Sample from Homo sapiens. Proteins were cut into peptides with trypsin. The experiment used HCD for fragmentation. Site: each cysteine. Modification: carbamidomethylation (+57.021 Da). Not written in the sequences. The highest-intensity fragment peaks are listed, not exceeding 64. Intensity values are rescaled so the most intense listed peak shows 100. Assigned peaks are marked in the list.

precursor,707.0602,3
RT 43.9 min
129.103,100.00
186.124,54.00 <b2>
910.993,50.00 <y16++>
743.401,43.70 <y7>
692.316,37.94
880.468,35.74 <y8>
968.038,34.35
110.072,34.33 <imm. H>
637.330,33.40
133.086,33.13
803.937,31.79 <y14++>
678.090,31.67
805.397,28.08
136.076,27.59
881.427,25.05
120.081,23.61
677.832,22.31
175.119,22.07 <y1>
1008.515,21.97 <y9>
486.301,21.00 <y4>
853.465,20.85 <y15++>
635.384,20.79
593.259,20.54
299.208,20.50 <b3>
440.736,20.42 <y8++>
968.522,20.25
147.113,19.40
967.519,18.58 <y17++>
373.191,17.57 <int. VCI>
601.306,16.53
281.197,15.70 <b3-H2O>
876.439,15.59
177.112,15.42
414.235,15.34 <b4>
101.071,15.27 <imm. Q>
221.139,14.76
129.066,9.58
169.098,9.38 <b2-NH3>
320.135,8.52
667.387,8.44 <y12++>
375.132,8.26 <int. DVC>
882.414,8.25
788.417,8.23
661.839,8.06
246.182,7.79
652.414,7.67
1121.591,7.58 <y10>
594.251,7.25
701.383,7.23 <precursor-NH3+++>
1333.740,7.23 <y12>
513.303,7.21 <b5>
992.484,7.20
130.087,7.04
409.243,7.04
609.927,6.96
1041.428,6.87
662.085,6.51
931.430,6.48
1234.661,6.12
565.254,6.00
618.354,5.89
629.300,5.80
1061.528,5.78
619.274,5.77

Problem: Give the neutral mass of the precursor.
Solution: 2118.159 Da; that is (m/z − 1.00728) times 3.

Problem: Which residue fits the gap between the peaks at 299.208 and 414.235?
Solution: The separation is 115.027, consistent with aspartate (D) at residue mass 115.027.

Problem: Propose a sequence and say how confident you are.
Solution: {"GKIDVCIVLLQHGAEPTIR": "high, 99%"}

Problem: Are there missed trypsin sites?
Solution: The peptide has 1, after K2.

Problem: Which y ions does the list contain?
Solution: y1, y4, y7, y8, y9, y10, y12, y14, y15, y16 and y17.